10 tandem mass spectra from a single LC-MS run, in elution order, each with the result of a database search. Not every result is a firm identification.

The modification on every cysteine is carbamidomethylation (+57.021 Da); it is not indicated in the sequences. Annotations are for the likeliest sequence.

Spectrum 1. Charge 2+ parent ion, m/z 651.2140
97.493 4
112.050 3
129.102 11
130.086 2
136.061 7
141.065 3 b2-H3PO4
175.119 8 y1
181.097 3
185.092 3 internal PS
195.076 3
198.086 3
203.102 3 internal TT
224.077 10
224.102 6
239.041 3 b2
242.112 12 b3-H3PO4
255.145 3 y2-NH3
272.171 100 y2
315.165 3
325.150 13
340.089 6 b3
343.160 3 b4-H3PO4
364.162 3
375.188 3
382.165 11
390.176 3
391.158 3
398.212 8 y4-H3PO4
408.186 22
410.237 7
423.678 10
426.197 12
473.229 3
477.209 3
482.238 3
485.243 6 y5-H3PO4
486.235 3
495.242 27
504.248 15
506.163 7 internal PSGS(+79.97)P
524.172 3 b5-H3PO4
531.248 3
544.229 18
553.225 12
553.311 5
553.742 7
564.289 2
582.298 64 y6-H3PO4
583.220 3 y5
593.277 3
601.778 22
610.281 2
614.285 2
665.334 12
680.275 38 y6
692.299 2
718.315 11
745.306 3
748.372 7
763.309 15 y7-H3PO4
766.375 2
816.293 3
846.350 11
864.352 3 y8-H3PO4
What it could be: {"S(+79.97)ATTT(+79.97)PSGS(+79.97)PR": "90%", "SAT(+79.97)TT(+79.97)PSGS(+79.97)PR": "5%"}
These differ only in where the modification sits.
Modified residues: phosphorylation on S1, phosphorylation on T5 and phosphorylation on S9
Elemental formula: C42H75N14O27P3
Backbone bonds with an ion: 6 of 10

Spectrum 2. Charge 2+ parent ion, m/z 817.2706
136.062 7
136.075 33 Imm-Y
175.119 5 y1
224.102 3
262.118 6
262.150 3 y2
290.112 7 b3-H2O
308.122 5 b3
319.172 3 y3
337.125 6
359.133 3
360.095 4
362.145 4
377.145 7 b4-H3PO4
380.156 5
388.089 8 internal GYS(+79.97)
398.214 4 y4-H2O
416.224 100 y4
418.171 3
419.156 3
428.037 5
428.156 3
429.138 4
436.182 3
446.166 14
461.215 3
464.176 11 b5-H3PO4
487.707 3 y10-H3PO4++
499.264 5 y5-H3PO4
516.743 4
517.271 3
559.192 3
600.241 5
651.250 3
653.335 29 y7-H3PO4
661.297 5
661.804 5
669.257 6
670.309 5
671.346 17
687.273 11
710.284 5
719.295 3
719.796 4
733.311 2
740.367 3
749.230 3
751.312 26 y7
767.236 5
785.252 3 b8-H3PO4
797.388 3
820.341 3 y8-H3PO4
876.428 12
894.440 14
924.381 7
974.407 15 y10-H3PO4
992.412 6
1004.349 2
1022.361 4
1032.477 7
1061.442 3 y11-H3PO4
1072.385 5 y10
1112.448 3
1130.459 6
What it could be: {"SGYS(+79.97)SPGS(+79.97)PGT(+79.97)PGSR": "30%", "S(+79.97)GYSSPGS(+79.97)PGT(+79.97)PGSR": "20%", "SGYS(+79.97)S(+79.97)PGSPGT(+79.97)PGSR": "20%", "S(+79.97)GYSS(+79.97)PGSPGT(+79.97)PGSR": "15%"}
These differ only in where the modification sits.

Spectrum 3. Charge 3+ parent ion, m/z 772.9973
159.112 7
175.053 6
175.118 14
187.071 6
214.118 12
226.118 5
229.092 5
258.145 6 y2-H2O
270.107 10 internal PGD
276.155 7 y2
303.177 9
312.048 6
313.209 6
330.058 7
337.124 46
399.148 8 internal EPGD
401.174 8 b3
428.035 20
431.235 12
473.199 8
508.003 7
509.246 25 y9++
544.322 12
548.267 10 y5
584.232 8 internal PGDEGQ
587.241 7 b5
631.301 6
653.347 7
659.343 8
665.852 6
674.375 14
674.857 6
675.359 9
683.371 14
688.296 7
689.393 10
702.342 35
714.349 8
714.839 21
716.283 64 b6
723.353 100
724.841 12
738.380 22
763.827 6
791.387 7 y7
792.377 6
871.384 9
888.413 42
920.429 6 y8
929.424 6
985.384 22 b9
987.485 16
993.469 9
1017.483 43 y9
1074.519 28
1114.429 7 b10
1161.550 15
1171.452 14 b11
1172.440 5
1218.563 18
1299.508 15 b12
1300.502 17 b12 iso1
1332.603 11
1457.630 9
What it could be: {"REDEGEPGDEGQPEDKGSQEK isolated at M+1": "80%", "REDEGEPGDEGQ(+0.98)PEDKGSQEK": "10%"}
Either deamidation, or the instrument picked a heavier isotope.

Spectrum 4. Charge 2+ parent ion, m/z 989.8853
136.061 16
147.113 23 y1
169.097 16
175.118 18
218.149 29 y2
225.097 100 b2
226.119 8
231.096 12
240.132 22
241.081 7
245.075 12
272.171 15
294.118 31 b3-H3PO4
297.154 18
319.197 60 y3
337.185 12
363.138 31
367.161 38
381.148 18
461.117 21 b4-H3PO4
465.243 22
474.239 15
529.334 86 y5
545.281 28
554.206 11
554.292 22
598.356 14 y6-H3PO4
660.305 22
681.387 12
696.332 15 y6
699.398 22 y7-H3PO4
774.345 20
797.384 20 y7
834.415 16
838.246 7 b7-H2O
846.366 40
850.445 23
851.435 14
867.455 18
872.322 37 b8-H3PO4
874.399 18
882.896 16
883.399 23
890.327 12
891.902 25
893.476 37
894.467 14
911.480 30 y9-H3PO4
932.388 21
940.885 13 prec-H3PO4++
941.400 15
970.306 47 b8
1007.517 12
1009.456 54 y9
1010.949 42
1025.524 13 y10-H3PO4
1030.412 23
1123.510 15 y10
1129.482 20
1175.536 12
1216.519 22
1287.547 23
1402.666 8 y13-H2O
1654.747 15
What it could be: {"SHS(+79.97)S(+79.97)PSLNPDTS(+79.97)PITAK": "70%", "SHSS(+79.97)PS(+79.97)LNPDTS(+79.97)PITAK": "15%", "SHS(+79.97)SPS(+79.97)LNPDTS(+79.97)PITAK": "10%"}
These differ only in where the modification sits.

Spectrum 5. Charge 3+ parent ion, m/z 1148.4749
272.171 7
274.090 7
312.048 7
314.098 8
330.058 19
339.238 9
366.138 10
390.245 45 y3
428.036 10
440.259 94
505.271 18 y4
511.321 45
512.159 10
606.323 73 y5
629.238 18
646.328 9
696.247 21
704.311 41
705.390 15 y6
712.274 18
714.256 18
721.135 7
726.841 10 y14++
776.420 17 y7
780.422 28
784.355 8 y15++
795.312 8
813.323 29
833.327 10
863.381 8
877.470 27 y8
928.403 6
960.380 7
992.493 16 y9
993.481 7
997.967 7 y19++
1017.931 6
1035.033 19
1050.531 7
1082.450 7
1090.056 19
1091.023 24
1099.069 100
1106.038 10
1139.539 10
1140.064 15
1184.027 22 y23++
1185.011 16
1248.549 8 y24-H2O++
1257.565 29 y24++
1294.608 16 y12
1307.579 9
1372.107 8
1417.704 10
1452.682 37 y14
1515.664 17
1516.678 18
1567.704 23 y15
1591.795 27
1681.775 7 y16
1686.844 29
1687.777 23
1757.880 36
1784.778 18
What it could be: {"T(+79.97)TSEDSEVFGEADANQNN(+0.98)GTSSQDTAVTDSKR isolated at M+1": "90%"}
Modified residues: phosphorylation on T1 and deamidation on N18
Elemental formula: C132H209N40O66P
Backbone bonds with an ion: 14 of 31

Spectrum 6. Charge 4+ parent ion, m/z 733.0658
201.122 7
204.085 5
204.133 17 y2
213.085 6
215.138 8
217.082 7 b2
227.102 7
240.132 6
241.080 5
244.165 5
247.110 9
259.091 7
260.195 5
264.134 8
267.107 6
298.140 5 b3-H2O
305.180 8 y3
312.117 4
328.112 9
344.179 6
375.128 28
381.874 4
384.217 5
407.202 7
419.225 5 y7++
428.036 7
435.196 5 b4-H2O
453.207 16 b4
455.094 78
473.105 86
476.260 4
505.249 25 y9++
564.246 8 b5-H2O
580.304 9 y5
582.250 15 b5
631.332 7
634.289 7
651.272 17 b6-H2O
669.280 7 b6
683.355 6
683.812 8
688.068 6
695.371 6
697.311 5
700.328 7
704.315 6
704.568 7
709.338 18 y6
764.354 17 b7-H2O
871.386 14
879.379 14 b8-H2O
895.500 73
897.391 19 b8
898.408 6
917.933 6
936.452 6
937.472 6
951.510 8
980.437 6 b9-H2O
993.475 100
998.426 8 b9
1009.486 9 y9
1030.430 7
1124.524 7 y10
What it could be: {"ESVHESIDTM(+15.99)S(+79.97)PMHKN(+0.98)GDKEFQTGK": "80%"}

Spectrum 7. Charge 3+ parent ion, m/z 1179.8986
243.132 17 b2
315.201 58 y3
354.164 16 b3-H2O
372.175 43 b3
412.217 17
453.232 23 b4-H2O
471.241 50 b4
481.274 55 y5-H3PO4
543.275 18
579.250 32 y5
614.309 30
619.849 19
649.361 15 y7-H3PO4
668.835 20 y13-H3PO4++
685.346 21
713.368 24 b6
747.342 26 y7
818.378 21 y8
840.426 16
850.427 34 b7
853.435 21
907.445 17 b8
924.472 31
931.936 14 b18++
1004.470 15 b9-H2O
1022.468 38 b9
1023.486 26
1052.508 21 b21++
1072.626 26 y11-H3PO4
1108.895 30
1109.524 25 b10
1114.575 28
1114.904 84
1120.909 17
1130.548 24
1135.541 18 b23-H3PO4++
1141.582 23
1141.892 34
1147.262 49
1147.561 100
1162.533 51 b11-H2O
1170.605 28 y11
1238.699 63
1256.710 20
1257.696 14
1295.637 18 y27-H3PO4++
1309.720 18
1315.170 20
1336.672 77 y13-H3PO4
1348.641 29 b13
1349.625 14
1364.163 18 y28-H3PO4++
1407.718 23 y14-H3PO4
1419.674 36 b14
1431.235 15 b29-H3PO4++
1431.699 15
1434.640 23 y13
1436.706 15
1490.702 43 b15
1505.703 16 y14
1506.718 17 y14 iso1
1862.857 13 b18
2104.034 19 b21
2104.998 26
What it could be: {"EIEVLEHGDSAPAAAKEN(+0.98)AVAPS(+79.97)PVRAPAPS(+79.97)PAK": "90%"}
Modified residues: deamidation on N18, phosphorylation on S23 and phosphorylation on S31
Elemental formula: C147H239N41O56P2
Backbone bonds with an ion: 19 of 33

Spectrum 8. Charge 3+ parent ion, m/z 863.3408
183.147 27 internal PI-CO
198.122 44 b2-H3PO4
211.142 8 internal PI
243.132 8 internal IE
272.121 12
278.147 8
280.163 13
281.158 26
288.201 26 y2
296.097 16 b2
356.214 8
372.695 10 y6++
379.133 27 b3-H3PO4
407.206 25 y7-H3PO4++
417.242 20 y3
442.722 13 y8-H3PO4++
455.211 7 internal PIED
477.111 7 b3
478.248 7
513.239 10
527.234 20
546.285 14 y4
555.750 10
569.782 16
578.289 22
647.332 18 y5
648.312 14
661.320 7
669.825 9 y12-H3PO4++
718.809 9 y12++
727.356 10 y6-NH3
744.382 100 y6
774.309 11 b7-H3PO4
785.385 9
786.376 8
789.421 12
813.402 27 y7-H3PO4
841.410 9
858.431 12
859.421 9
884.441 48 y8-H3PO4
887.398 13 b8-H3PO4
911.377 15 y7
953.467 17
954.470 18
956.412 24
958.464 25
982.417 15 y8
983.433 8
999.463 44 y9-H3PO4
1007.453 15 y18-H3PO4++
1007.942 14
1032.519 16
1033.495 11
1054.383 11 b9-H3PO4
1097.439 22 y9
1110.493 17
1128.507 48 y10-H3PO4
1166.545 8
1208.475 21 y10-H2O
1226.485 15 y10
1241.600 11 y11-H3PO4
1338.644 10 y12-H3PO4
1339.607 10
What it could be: {"S(+79.97)KT(+79.97)PPSNLS(+79.97)PIEDAS(+79.97)PTEELR": "98%"}
Modified residues: phosphorylation on S1, phosphorylation on T3, phosphorylation on S9 and phosphorylation on S15
Elemental formula: C96H162N26O49P4
Backbone bonds with an ion: 12 of 20

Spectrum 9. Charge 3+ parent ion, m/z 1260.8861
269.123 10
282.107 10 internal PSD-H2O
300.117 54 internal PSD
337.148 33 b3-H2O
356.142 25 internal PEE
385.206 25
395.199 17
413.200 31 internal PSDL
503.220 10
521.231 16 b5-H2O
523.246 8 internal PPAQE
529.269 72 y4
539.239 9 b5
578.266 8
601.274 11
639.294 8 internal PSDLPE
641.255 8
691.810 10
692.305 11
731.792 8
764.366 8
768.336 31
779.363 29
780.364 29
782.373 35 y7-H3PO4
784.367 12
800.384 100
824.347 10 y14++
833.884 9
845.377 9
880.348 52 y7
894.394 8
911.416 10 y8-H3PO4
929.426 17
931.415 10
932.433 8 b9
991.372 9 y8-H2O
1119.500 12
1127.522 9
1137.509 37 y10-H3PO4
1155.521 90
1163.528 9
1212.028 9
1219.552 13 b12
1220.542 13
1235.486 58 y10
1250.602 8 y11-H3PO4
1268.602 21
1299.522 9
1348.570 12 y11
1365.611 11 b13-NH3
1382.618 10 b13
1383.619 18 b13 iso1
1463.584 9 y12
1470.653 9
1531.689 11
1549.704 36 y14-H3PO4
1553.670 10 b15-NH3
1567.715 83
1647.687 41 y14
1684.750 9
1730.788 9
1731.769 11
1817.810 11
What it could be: {"EPQPSPPAQETGYSTLAQSYPSDLPEEPSS(+79.97)PQER isolated at M+1": "60%", "EPQPSPPAQETGYSTLAQSYPSDLPEEPS(+79.97)SPQER isolated at M+1": "10%", "EPQPSPPAQETGYS(+79.97)TLAQSYPSDLPEEPSSPQER isolated at M+1": "5%"}
These differ only in where the modification sits.

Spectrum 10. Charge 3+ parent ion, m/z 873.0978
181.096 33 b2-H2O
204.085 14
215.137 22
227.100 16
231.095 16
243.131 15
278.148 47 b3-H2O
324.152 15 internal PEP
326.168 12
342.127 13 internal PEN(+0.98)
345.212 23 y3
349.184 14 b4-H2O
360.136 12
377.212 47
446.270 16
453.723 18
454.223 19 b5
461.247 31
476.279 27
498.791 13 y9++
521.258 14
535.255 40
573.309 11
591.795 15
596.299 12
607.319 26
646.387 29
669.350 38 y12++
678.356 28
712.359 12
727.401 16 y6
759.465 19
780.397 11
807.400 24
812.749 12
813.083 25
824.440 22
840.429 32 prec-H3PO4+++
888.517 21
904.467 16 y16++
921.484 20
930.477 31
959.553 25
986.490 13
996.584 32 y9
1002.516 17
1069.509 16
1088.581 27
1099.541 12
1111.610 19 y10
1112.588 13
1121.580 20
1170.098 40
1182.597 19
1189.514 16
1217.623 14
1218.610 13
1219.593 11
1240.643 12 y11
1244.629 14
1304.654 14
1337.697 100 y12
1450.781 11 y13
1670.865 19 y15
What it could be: {"TPPASLY(+79.97)HGYLPEN(+0.98)GVLRPEPTK": "25%"}

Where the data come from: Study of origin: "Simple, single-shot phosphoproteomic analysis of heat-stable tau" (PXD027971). The study's record names Macaca mulatta and Rattus norvegicus. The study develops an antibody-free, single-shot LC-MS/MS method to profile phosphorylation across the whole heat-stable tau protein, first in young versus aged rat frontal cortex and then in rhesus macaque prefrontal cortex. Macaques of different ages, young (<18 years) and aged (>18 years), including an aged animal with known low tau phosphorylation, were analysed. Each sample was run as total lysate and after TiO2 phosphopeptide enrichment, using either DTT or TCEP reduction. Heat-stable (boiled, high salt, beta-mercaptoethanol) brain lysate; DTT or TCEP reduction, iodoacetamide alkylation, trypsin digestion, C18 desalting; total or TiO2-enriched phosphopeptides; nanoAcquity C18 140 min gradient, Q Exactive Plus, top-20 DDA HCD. Proteins were digested with trypsin.